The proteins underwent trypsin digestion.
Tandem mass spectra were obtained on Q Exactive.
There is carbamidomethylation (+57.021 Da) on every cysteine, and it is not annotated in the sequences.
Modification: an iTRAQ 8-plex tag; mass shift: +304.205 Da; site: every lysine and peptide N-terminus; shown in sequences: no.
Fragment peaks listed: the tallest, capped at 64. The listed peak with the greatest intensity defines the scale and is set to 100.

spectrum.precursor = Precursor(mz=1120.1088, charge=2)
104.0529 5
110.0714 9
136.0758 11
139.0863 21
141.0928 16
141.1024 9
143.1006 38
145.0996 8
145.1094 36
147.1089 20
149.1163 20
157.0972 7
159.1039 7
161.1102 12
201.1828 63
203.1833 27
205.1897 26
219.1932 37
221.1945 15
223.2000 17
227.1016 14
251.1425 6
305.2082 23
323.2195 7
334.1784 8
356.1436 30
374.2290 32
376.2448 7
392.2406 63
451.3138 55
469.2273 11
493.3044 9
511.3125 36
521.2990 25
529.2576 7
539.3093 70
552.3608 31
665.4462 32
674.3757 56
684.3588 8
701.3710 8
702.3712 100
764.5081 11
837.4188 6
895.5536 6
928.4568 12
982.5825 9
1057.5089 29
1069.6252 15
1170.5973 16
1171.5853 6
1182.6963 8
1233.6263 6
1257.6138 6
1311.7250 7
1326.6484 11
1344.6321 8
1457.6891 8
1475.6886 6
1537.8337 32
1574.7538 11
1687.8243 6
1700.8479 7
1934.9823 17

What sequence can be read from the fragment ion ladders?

The 2+ precursor at m/z 1120.1088 corresponds to a neutral mass of 2238.203 Da.

y ladder as read from the C-terminus, with water plus a proton (19.018) as the base:
y1 451.3138: +432.2960 = K(+304.21)
y2 552.3608: +101.0470 = T
y3 665.4462: +113.0854 = L/I
y4 764.5081: +99.0619 = V
y5 895.5536: +131.0455 = M
y6 982.5825: +87.0289 = S
y7 1069.6252: +87.0427 = S
y8 1182.6963: +113.0711 = L/I
y9 1311.7250: +129.0287 = E
y11 1537.8337: +226.1087 = a gap, perhaps E + P
Subtract the last y ion from the whole peptide (MH+): 701.38 = unidentified residues

b series, N-terminal end first, starting from the mass of a proton (1.007):
b1 392.2406: +391.2333 = S with the terminal +304.21
b2 539.3093: +147.0687 = F
b3 702.3712: +163.0619 = Y
b5 928.4568: +226.0856 = a gap, perhaps E + P
b6 1057.5089: +129.0521 = E
b7 1170.5973: +113.0884 = L/I
b8 1257.6138: +87.0165 = S
b9 1344.6321: +87.0183 = S
b10 1475.6886: +131.0565 = M
b11 1574.7538: +99.0652 = V
b12 1687.8243: +113.0705 = L/I
End of the b ladder to MH+ - H2O: 533.38 = unidentified residues

So far the sequence reads SFY<226.0856>ELSSMVLTK, with masses in place of the unread parts. Leu and Ile weigh the same, so both are written L.

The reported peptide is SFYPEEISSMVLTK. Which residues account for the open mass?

226.0856 Da is PE, whose residues add up to 226.095.
Peptide mass: 2238.207 Da (calculated).

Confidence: 99%
Matched peaks:
b(3)+: 702.3712
b(2)+: 539.3093
b(1)+: 392.2406
a(3)+: 674.3757
y(1)+: 451.3138
a(2)+: 511.3125
y(11)+: 1537.8337
y(3)+: 665.4462
y(2)+: 552.3608
int. PEE: 356.1436
b(6)+: 1057.5089
b(2)-H2O+: 521.2990
whole tag: 305.2082
b(7)+: 1170.5973
y(7)+: 1069.6252
int. PE: 227.1016
b(5)+: 928.4568
int. PEEI: 469.2273
b(11)+: 1574.7538
y(4)+: 764.5081
imm Y: 136.0758
b(9)-H2O+: 1326.6484
y(6)+: 982.5825
b(3)-H2O+: 684.3588
b(9)+: 1344.6321
b(10)-H2O+: 1457.6891
y(8)+: 1182.6963
y(9)+: 1311.7250
b(12)+: 1687.8243
b(8)+: 1257.6138
y(5)+: 895.5536
b(10)+: 1475.6886
imm M: 104.0529